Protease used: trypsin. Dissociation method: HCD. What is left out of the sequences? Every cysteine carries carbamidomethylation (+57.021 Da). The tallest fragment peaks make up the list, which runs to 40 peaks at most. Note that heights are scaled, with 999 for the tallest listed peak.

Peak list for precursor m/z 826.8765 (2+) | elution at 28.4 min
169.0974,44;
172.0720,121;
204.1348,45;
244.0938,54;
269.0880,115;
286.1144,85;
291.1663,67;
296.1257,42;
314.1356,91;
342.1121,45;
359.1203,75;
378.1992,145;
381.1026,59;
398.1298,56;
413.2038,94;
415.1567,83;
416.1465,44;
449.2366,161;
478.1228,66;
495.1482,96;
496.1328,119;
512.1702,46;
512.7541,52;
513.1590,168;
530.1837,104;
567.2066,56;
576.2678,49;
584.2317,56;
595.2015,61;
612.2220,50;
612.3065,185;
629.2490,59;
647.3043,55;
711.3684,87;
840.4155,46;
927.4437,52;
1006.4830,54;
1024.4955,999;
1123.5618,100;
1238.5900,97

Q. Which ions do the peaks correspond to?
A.
- y2, 204.1348
- y3, 291.1663
- y4, 378.1992
- y5, 449.2366
- y6, 612.3065
- y7, 711.3684
- y8, 840.4155
- y9, 927.4437
- y10, 1024.4955
- y10 2+, 512.7541
- y11, 1123.5618
- y12, 1238.5900
- b2, 172.0720
- b3, 286.1144
- b4, 415.1567
- b5, 530.1837
- b6, 629.2490
- y10-H2O, 1006.4830
- b3-NH3, 269.0880
- b4-NH3, 398.1298
- b5-H2O, 512.1702
- b5-NH3, 513.1590
- b6-NH3, 612.2220
- int(NE), 244.0938
- int(PSE-H2O), 296.1257
- int(PSE), 314.1356
- int(NED), 359.1203
- int(VPSE), 413.2038
- int(PSEVY), 576.2678
- int(PSEVYA), 647.3043

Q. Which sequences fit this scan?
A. {"NGNEDVPSEVYASSGK": "confident, 99%"}

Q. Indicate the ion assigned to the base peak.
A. m/z 1024.4955: y10, the last 10 residues (PSEVYASSGK), charge 1+.

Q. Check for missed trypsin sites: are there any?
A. None.

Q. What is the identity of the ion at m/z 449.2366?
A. m/z 449.2366 = y5; the last 5 residues (ASSGK), charge 1+.

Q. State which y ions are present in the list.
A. y2, y3, y4, y5, y6, y7, y8, y9, y10, y11 and y12.